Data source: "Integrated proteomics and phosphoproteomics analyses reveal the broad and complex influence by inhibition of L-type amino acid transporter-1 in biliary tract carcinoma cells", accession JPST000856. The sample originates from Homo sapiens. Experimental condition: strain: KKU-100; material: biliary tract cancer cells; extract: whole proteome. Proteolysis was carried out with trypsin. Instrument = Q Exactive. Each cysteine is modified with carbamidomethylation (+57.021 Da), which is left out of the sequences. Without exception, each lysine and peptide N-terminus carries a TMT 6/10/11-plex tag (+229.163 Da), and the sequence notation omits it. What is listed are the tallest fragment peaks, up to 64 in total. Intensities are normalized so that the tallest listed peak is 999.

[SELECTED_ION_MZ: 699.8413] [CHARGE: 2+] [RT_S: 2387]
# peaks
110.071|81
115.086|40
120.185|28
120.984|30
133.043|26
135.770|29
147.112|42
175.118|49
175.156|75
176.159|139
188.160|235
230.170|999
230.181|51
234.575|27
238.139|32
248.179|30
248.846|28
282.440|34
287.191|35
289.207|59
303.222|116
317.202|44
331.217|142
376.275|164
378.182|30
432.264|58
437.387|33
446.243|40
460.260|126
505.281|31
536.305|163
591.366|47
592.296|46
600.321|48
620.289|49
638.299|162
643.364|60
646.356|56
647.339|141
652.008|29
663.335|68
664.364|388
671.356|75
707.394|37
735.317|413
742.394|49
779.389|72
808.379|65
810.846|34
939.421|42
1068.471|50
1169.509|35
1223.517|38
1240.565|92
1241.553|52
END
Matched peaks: 376.275 is y_1 +K, 536.305 is y_2 +C, 664.364 is y_3 +Q, 779.389 is y_4 +N[Deamidated], 939.421 is y_5 +C, 1068.471 is y_6 +E, 331.217 is b_1 +T, 460.260 is b_2 +E, 620.289 is b_3 +C, 735.317 is b_4 +N[Deamidated], 646.356 is y_3-H2O, 647.339 is y_3-NH3, 303.222 is a_1, 432.264 is a_2, 592.296 is a_3, 133.043 is immonium C(cam), 230.170 is whole tag
Rank 1: TECN[Deamidated]QCK [confident, 99%]
Calculated monoisotopic mass: 1397.6685 Da | Mass error: -0.3 ppm | Intensity explained: 59% | Observed mass: 1397.668 Da | Residues whose order the peaks leave open: none